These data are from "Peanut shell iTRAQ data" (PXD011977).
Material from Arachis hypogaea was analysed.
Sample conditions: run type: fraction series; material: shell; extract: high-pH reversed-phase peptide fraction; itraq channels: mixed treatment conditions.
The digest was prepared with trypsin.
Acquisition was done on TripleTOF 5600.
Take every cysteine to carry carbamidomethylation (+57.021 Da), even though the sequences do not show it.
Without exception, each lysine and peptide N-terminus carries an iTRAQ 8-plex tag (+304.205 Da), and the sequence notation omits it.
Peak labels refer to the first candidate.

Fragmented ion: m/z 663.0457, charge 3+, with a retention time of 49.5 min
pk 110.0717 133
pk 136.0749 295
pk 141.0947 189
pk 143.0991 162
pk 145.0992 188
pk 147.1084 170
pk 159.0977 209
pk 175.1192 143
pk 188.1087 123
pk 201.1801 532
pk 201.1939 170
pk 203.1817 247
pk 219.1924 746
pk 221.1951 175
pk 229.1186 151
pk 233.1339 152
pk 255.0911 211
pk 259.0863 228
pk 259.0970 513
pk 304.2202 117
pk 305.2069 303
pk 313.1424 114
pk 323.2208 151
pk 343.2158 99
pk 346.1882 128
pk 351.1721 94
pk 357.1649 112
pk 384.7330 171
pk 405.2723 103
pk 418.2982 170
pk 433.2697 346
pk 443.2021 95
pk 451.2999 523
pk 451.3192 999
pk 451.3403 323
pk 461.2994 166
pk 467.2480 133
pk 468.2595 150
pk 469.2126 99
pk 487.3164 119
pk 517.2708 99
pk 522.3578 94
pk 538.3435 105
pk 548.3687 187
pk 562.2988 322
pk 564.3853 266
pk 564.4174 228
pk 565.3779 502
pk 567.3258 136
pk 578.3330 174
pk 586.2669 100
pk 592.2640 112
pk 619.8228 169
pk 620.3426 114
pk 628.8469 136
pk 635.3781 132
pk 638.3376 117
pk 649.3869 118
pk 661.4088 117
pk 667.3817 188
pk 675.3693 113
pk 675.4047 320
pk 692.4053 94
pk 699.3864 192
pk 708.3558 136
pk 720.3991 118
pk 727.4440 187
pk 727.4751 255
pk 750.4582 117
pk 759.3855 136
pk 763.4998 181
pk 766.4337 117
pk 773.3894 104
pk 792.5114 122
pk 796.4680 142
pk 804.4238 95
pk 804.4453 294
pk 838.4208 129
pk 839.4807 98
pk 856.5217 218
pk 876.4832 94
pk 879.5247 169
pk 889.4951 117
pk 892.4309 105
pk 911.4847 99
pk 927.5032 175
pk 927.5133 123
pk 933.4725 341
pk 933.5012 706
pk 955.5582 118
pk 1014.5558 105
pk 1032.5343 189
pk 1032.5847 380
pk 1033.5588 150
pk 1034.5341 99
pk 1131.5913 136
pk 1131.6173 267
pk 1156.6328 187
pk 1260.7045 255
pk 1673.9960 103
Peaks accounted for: imm(Y) at 136.0749, a1 at 405.2723, b1 at 433.2697, y1 at 451.3192, b3 at 675.4047, y3 at 727.4751, b4 at 804.4453, y4-17 at 839.4807, y4 at 856.5217, b5 at 933.4725, y5 at 955.5582, b6-18 at 1014.5558, b6 at 1032.5343, b7 at 1131.6173
Hits:
1) QELEEVVEYLK 99%
Modified residues: only the fixed ones; Chemical formula: C76[13C]14H147N19[15N]2O28; Monoisotopic mass: 1986.1135 Da; Explained intensity: 20%; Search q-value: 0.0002; Precursor neutral mass: 1986.115 Da